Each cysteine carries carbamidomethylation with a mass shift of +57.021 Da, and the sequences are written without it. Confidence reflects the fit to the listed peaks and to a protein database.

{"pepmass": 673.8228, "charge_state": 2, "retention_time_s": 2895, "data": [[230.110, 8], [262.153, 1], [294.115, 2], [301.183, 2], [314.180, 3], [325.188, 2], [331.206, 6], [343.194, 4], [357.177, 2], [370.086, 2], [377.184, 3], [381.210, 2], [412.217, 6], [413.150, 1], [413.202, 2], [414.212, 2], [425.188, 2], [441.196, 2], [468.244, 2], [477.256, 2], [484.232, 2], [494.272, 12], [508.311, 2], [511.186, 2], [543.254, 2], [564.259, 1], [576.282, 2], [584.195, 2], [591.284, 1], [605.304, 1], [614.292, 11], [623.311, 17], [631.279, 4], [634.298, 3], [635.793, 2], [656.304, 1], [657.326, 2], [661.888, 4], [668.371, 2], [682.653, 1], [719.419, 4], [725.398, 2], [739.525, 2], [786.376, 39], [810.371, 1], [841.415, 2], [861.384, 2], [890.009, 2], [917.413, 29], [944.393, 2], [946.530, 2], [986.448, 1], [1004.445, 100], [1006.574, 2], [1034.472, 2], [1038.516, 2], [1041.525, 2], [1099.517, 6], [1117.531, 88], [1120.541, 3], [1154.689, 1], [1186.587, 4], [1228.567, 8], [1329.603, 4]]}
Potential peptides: {"TQLSMYEYGVR": "confident"}
Molecular formula: C59H91N15O19S
Monoisotopic mass: 1345.6336 Da
Matched intensity: 79%
Cleavages seen: 7 of 10
From protein: Galectin-3-binding protein A-like (LOC113047550, A0A6P6JXY7)
Observed mass: 1345.631 Da
Identified fragments: y8 at 1004.445, y9 at 1117.531, y6 at 786.376, y7 at 917.413, y5 at 623.311, y4 at 494.272, y10-H2O^2 at 614.292, y10-NH3 at 1228.567, b2 at 230.110, y3 at 331.206, y9-H2O at 1099.517, b4-H2O at 412.217, b3 at 343.194, y3-NH3 at 314.180, b3-H2O at 325.188, int(SMYE) at 511.186, b5-H2O at 543.254, b4-NH3 at 413.202, y8-H2O at 986.448, y5-H2O at 605.304

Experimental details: Protease for the digest: trypsin. Note that the instrument was timsTOF Pro.